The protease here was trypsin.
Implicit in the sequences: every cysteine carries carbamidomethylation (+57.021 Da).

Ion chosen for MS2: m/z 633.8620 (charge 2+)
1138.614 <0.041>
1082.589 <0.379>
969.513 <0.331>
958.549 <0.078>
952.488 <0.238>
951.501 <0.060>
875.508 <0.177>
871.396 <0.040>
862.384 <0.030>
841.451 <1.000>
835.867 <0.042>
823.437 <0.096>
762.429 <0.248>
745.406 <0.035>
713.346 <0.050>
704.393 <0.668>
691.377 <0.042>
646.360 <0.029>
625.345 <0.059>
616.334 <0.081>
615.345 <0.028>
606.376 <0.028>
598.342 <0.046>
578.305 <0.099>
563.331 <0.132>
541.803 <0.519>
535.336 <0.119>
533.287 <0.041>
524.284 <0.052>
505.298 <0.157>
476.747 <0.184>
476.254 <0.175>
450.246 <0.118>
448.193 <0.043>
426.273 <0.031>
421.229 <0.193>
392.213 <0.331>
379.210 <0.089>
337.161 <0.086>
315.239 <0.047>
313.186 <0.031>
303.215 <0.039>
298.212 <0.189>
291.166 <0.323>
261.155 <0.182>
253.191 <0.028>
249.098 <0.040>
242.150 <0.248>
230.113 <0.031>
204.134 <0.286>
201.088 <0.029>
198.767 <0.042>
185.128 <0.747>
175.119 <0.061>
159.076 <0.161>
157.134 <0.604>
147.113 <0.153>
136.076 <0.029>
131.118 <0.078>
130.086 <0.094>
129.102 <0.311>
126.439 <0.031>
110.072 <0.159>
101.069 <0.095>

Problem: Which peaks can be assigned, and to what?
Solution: y1 +K = 147.113, y2 +G = 204.134, y3 +S = 291.166, y4 +T = 392.213, y5 +I = 505.298, y7 +AQ = 704.393, y8 +H = 841.451, y8^2 = 421.229, y9 +Q = 969.513, y10 +L = 1082.589, y10^2 = 541.803, y11^2 +I = 598.342, b2 +AI = 185.128, b3 +L = 298.212, b4 +Q = 426.273, b5 +H = 563.331, b7 +AQ = 762.429, b8 +I = 875.508, y1-18 = 129.102, y1-17 = 130.086, y6-18 = 615.345, y6-17 = 616.334, y8-18 = 823.437, y9-18 = 951.501, y9-17 = 952.488, y9-18^2 = 476.254, y9-17^2 = 476.747, y10-17^2 = 533.287, b7-17 = 745.406, b9-18 = 958.549, a2 = 157.134, a5 = 535.336, parent-17^2 = 625.345, int(LQ) = 242.150, int(AQI) = 313.186, int(QHA) = 337.161, int(LQH) = 379.210, int(LQHA) = 450.246, imm(Q) = 101.069, imm(H) = 110.072

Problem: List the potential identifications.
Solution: AILQHAQITSGK
Certainty: firm, 99%
Also possible: none close

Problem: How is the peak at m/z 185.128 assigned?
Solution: m/z 185.128, ion b2, the first 2 residues (AI), charge 1+.

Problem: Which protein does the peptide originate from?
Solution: DNA repair protein rad9 (SMACR_01904, A0A8S8ZY72), residues 248 to 259.

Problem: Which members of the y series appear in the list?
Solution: y1, y2, y3, y4, y5, y7, y8, y9, y10 and y11.

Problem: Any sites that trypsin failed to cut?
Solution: No missed cleavages.